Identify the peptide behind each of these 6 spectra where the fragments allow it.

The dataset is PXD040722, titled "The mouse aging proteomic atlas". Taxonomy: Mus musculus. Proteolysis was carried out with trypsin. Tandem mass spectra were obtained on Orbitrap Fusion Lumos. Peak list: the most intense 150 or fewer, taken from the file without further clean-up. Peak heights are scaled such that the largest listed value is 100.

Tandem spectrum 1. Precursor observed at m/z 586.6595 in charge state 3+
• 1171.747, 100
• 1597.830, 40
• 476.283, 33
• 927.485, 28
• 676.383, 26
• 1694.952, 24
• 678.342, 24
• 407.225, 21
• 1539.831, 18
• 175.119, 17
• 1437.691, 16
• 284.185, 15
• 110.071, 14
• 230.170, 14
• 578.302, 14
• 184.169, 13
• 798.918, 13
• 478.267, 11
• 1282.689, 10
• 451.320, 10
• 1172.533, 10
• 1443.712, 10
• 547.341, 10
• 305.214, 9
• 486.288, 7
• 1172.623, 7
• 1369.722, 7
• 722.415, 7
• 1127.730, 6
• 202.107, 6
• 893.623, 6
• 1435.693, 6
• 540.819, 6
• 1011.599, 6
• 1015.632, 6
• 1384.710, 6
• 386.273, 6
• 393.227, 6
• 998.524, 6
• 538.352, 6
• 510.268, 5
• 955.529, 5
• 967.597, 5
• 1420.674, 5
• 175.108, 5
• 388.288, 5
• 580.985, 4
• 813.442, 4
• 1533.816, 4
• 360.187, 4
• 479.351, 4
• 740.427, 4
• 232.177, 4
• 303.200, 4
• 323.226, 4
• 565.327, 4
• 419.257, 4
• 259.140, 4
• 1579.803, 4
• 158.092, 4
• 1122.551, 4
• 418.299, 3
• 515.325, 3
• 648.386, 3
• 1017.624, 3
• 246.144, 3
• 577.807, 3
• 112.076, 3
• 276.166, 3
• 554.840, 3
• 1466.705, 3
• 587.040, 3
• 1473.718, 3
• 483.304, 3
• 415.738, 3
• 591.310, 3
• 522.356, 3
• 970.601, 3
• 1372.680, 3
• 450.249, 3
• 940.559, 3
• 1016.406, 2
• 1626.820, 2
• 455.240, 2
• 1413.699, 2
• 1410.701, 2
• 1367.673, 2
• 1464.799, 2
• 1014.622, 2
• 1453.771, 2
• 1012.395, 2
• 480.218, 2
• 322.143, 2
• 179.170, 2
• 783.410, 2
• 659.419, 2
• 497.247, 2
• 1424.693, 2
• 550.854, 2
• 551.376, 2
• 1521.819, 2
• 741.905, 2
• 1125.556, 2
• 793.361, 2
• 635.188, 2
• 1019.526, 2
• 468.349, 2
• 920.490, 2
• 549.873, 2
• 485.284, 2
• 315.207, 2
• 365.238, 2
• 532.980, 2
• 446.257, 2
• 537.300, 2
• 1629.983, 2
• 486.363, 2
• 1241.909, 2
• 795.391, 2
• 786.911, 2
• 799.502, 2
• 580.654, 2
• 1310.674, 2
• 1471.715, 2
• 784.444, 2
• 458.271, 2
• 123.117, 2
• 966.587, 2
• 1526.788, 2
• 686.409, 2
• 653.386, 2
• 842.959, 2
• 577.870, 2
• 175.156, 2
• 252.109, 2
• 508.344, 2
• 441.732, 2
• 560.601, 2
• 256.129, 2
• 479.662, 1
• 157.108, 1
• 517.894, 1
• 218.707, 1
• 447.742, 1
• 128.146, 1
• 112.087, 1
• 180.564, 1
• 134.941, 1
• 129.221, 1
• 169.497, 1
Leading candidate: [+304.2071]-NNK[+304.2071]DSN[+0.9840]SLTR, high
Modified residues: a TMTpro tag on the N-terminus, a TMTpro tag on K3 and deamidation on N6; Chemical formula: C60[13C]14H126N18[15N]4O26; Explained intensity: 16%; Source protein: Fibrinogen alpha chain (Fga, E9PV24)
Annotated peaks:
175.119 y1
276.166 y2
476.283 y4
591.310 y5
678.342 y6
793.361 y7
419.257 b1
483.304 b3 2+
540.819 b4 2+
1282.689 b6
1369.722 b7
741.905 b8 2+
157.108 y1-H2O
158.092 y1-NH3
259.140 y2-NH3
458.271 y4-H2O
1464.799 b8-H2O
580.654 prec-H2O 3+
580.985 prec-NH3 3+
112.087 imm(R-NH3)
305.214 intact tag

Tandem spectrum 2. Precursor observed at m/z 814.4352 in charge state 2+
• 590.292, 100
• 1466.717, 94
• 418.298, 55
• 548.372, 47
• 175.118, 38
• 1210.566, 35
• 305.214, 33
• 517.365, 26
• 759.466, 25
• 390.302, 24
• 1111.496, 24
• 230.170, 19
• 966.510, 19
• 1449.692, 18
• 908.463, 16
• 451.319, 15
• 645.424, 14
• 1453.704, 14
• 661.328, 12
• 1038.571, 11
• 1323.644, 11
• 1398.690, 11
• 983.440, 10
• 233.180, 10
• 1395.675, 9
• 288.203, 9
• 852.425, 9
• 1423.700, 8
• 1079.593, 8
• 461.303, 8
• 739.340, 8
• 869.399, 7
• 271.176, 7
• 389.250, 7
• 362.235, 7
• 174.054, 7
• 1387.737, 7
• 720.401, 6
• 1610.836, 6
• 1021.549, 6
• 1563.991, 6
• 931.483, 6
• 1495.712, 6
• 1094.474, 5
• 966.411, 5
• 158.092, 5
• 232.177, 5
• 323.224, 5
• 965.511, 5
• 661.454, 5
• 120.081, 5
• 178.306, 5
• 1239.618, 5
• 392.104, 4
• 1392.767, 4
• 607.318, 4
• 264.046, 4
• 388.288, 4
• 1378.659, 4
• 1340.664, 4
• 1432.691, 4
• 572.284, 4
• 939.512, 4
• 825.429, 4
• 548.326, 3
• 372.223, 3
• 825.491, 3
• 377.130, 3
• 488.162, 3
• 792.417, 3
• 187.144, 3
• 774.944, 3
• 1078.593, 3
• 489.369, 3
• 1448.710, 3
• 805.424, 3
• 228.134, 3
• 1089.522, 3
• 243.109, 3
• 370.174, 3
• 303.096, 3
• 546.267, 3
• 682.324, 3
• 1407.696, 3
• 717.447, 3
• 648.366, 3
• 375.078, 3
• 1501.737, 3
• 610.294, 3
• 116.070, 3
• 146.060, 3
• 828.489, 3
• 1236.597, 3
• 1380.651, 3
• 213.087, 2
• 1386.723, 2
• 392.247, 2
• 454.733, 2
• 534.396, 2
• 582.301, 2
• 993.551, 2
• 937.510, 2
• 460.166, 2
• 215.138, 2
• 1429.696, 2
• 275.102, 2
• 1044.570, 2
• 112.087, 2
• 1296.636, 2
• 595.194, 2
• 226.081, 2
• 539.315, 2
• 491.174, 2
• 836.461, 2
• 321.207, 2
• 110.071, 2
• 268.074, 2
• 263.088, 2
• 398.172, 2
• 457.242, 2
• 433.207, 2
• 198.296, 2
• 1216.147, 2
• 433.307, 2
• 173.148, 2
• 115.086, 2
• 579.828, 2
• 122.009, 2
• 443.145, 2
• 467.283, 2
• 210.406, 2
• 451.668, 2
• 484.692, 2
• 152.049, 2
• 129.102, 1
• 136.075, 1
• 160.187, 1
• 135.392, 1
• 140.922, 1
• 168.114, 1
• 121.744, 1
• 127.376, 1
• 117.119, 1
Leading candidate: [+304.2071]-LVQNC[+45.9877]LW[+31.9898]TLR, low
Annotated peaks:
175.118 y1
288.203 y2
389.250 y3
607.318 y4
720.401 y5
869.399 y6
983.440 y7
1111.496 y8
1210.566 y9
418.298 b1
517.365 b2
645.424 b3
759.466 b4
908.463 b5
1021.549 b6
1239.618 b7
1340.664 b8
158.092 y1-NH3
271.176 y2-NH3
372.223 y3-NH3
590.292 y4-NH3
966.411 y7-NH3
1094.474 y8-NH3
1323.644 b8-NH3
390.302 a1
489.369 a2
993.551 a6
805.424 prec-H2O 2+
187.144 int. TL-CO
215.138 int. TL
228.134 int. VQ
243.109 int. QN
263.088 int. C[+45.9877]L
264.046 int. NC[+45.9877]
377.130 int. NC[+45.9877]L
392.104 int. QNC[+45.9877]
433.207 int. LW[+31.9898]T
491.174 int. VQNC[+45.9877]
595.194 int. NC[+45.9877]LW[+31.9898]
112.087 imm(R-NH3)
305.214 intact tag

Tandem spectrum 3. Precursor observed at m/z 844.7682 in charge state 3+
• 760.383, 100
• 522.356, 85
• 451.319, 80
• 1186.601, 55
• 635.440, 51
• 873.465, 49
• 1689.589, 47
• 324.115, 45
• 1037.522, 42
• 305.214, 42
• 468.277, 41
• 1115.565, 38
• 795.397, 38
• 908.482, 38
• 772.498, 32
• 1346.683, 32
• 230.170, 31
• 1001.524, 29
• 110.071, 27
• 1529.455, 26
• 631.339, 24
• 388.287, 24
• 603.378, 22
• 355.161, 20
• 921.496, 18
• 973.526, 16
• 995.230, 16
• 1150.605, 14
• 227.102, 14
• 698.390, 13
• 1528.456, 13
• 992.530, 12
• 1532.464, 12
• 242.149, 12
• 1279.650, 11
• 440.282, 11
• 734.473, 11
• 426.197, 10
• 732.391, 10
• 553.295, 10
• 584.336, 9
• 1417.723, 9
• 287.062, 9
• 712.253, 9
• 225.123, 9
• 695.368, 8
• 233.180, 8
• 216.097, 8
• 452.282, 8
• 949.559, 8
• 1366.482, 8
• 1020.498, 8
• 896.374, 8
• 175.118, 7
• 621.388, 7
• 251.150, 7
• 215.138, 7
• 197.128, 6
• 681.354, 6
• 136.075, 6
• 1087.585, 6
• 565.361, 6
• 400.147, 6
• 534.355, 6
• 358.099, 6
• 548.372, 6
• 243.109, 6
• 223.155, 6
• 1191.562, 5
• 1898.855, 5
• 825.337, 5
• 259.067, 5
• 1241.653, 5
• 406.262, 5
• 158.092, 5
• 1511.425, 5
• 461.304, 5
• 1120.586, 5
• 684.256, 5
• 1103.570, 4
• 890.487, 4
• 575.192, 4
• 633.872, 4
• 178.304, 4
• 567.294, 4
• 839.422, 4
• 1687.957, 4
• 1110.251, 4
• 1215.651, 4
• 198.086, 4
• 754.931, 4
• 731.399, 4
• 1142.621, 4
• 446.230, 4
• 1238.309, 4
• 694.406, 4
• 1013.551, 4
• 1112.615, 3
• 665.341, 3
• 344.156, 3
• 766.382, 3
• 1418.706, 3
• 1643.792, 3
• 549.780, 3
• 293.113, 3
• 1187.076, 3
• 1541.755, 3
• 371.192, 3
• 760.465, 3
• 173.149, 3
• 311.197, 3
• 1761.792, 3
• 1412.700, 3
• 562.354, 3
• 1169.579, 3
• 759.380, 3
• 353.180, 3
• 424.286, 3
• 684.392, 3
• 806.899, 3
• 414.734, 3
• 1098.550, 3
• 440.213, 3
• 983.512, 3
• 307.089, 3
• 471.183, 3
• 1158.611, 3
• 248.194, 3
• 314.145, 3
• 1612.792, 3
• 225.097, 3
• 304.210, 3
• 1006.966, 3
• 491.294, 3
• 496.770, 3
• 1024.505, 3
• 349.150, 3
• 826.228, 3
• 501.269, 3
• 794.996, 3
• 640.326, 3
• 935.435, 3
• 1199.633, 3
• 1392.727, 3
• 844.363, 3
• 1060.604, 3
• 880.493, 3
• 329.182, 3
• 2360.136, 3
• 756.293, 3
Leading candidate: [+304.2071]-YYEIQNAPEQAC[+45.9877]HLAK[+304.2071], fairly high
Source protein: 14-3-3 protein gamma (Ywhag, P61982)
Annotated peaks:
451.319 y1
522.356 y2
635.440 y3
772.498 y4
921.496 y5
992.530 y6
496.770 y6 2+
1120.586 y7
1346.683 y9
1417.723 y10
766.382 y11 2+
468.277 b1
631.339 b2
760.383 b3
873.465 b4
1001.524 b5
1115.565 b6
1186.601 b7
1412.700 b9
1103.570 y7-NH3
1024.505 y15-NH3 2+
983.512 b5-H2O
1169.579 b7-NH3
440.282 a1
732.391 a3
973.526 a5
1158.611 a7
223.155 int. HL-CO
227.102 int. PE
242.149 int. IQ
243.109 int. QN
251.150 int. HL
259.067 int. C[+45.9877]H-CO
287.062 int. C[+45.9877]H
293.113 int. YE
314.145 int. QNA
353.180 int. EIQ-H2O
355.161 int. PEQ
358.099 int. AC[+45.9877]H
371.192 int. EIQ
400.147 int. C[+45.9877]HL
426.197 int. APEQ
471.183 int. AC[+45.9877]HL
575.192 int. PEQAC[+45.9877]
712.253 int. PEQAC[+45.9877]H
110.071 imm(H)
136.075 imm(Y)
305.214 intact tag

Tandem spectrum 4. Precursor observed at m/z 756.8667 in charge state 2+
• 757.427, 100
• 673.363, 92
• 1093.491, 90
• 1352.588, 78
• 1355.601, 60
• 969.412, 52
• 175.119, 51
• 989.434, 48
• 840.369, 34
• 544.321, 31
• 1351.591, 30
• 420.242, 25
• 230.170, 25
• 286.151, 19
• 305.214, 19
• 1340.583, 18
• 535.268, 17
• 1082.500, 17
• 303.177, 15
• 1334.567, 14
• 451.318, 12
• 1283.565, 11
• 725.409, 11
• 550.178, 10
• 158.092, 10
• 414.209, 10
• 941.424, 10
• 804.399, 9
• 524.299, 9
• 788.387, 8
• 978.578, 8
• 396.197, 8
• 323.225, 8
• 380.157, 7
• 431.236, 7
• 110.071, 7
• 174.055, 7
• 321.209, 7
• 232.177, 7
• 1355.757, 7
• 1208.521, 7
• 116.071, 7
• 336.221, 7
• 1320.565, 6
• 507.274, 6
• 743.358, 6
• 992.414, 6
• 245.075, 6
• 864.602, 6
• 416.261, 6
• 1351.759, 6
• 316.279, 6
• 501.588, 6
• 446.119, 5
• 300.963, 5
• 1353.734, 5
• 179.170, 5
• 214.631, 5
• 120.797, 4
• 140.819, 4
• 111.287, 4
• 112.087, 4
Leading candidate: [+304.2071]-DSW[+31.9898]DEIQQR, fairly high
Modified residues: a TMTpro tag on the N-terminus and dioxidation on W3; Chemical formula: C57[13C]7H98N16[15N]2O24; Explained intensity: 49%; Source protein: Brefeldin A-inhibited guanine nucleotide-exchange protein 2 (Arfgef2, A2A5R2)
Annotated peaks:
175.119 y1
303.177 y2
431.236 y3
544.321 y4
673.363 y5
788.387 y6
1093.491 y8
420.242 b1
507.274 b2
840.369 b4
969.412 b5
1082.500 b6
158.092 y1-NH3
286.151 y2-NH3
414.209 y3-NH3
989.434 y7-NH3
245.075 int. DE
550.178 int. SW[+31.9898]DE
112.087 imm(R-NH3)
305.214 intact tag

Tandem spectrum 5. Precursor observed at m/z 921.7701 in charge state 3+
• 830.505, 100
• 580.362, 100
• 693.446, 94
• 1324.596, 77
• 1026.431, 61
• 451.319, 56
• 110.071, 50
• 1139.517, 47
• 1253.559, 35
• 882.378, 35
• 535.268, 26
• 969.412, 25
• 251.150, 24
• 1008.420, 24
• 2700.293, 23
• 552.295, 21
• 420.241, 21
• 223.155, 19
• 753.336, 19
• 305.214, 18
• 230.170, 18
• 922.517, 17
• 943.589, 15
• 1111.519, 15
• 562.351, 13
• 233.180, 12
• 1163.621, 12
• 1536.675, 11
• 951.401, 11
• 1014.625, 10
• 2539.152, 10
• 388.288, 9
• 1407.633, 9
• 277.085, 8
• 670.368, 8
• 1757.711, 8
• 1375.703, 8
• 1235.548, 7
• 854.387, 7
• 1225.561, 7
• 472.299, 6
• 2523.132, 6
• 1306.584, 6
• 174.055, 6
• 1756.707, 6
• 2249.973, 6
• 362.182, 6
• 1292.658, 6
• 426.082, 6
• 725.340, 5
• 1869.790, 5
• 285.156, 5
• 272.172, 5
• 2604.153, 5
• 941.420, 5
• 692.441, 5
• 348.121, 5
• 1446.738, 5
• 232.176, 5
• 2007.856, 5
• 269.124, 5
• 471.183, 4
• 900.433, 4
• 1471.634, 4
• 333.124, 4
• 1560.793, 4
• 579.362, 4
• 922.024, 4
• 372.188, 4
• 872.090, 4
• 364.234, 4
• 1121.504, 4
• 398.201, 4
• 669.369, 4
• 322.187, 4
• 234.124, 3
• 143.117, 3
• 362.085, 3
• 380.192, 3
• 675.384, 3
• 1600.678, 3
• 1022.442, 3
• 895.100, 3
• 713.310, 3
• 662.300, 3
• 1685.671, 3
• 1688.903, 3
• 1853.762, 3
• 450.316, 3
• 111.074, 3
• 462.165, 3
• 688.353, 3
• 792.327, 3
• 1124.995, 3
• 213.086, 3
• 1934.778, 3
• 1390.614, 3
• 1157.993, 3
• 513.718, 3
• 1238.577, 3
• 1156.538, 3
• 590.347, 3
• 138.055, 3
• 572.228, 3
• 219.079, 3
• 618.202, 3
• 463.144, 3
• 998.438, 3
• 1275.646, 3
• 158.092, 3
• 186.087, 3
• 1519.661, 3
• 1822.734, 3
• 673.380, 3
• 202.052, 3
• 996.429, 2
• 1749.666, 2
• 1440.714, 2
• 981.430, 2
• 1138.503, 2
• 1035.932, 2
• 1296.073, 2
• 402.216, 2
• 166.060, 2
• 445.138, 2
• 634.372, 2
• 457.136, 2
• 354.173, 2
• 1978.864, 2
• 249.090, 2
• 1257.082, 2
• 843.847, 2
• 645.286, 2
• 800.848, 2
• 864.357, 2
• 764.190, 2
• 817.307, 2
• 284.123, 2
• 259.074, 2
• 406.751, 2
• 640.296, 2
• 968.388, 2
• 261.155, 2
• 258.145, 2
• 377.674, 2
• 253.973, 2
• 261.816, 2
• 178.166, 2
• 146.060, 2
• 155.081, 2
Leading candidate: [+304.2071]-DDW[+31.9898]ESGLNAM[+15.9949]EC[+45.9877]ALHLEK[+304.2071], low
Annotated peaks:
451.319 y1
580.362 y2
693.446 y3
830.505 y4
943.589 y5
472.299 y5 2+
1014.625 y6
1163.621 y7
1292.658 y8
420.241 b1
535.268 b2
753.336 b3
882.378 b4
969.412 b5
1026.431 b6
1139.517 b7
1253.559 b8
1324.596 b9
1471.634 b10
1600.678 b11
1749.666 b12
1035.932 b15 2+
562.351 y2-H2O
406.751 y4-H2O 2+
1275.646 y8-NH3
1375.703 y9-CH4SO
1446.738 y10-CH4SO
951.401 b5-H2O
1008.420 b6-H2O
1121.504 b7-H2O
1235.548 b8-H2O
1306.584 b9-H2O
1407.633 b10-CH4SO
1536.675 b11-CH4SO
1685.671 b12-CH4SO
1756.707 b13-CH4SO
1869.790 b14-CH4SO
725.340 a3
854.387 a4
941.420 a5
998.438 a6
1111.519 a7
1225.561 a8
900.433 prec-CH4SO 3+
158.092 int. NA-CO
186.087 int. NA
219.079 int. AM[+15.9949]
223.155 int. LH-CO
249.090 int. M[+15.9949]E-CO
251.150 int. LH
258.145 int. SGL
259.074 int. M[+15.9949]E-H2O
277.085 int. M[+15.9949]E
285.156 int. GLN
322.187 int. ALH
333.124 int. NAM[+15.9949]
348.121 int. W[+31.9898]E
362.182 int. HLE-H2O
364.234 int. LHL
372.188 int. SGLN
380.192 int. HLE
426.082 int. M[+15.9949]EC[+45.9877]
445.138 int. DW[+31.9898]E-H2O
462.165 int. NAM[+15.9949]E
463.144 int. DW[+31.9898]E
471.183 int. C[+45.9877]ALH
110.071 imm(H)
305.214 intact tag
111.074 imm(H) 13C
1757.711 b13-CH4SO 13C

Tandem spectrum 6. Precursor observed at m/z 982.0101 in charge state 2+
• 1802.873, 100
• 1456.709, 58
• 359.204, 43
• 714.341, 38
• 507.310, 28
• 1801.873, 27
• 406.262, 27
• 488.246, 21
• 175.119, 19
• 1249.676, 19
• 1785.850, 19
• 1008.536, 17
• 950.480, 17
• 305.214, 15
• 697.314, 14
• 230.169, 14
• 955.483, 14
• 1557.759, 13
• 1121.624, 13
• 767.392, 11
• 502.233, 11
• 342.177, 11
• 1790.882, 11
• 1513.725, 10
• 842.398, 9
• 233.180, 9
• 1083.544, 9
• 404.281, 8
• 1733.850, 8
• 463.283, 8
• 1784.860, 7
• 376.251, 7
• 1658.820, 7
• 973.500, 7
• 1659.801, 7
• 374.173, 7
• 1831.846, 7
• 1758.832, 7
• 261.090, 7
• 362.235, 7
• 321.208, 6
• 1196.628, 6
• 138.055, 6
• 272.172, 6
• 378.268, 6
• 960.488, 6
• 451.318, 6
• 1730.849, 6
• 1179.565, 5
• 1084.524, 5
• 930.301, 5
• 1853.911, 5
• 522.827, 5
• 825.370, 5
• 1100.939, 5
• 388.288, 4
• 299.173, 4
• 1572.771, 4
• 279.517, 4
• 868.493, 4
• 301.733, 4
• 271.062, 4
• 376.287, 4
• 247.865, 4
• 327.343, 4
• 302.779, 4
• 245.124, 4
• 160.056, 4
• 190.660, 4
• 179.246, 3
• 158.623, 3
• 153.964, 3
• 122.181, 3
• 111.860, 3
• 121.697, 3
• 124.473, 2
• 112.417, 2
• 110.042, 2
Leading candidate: [+304.2071]-TTPM[+31.9898]LQLQPEEPSR, fairly high
Modified residues: a TMTpro tag on the N-terminus and dioxidation on M4; Chemical formula: C77[13C]7H140N20[15N]2O29S; Explained intensity: 51%
Annotated peaks:
175.119 y1
359.204 y3
488.246 y4
714.341 y6
842.398 y7
955.483 y8
1083.544 y9
1196.628 y10
1456.709 y12
1557.759 y13
406.262 b1
507.310 b2
767.392 b4
1008.536 b6
1121.624 b7
1249.676 b8
245.124 y2-NH3
342.177 y3-NH3
697.314 y6-NH3
825.370 y7-NH3
378.268 a1
973.500 prec-NH3 2+
261.090 int. PM[+31.9898]
374.173 int. PM[+31.9898]L
502.233 int. PM[+31.9898]LQ
305.214 intact tag